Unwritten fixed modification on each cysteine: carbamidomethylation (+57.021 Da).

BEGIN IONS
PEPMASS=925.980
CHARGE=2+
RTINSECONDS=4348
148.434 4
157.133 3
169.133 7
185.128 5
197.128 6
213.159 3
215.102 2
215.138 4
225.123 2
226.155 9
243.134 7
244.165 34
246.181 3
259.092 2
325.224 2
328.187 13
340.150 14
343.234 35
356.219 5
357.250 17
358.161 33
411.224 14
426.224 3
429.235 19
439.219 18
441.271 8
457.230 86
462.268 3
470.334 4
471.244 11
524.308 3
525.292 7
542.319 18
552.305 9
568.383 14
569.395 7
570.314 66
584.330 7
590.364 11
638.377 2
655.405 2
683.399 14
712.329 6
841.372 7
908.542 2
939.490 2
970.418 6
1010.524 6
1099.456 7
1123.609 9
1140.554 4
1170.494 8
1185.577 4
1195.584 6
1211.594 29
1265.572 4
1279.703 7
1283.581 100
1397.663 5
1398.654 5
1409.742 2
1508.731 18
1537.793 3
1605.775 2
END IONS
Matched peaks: 157.133 -> a2, 185.128 -> b2, 246.181 -> y2, 325.224 -> y3-H2O, 343.234 -> y3, 568.383 -> y5, 939.490 -> y8, 1010.524 -> y9, 1123.609 -> y10, 1265.572 -> b12-H2O, 1279.703 -> y12, 1283.581 -> b12, 1508.731 -> b14, 1537.793 -> y14, 1605.775 -> b15
Peptide call: IAEEEGVIASFDPKPVK with a sodium ion in place of a proton (+21.982 Da) (unlocalised) (highly likely, 90%)

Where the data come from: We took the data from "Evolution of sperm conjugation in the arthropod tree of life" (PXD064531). Conditions of this sample: organism: Cuerna striata; material: spermatostyles (pooled from several males); extract: SDS-PAGE gel slice, in-gel tryptic digest; fraction: gel slice 4. The digest was prepared with trypsin. Mass spectrometer: Orbitrap Fusion Lumos.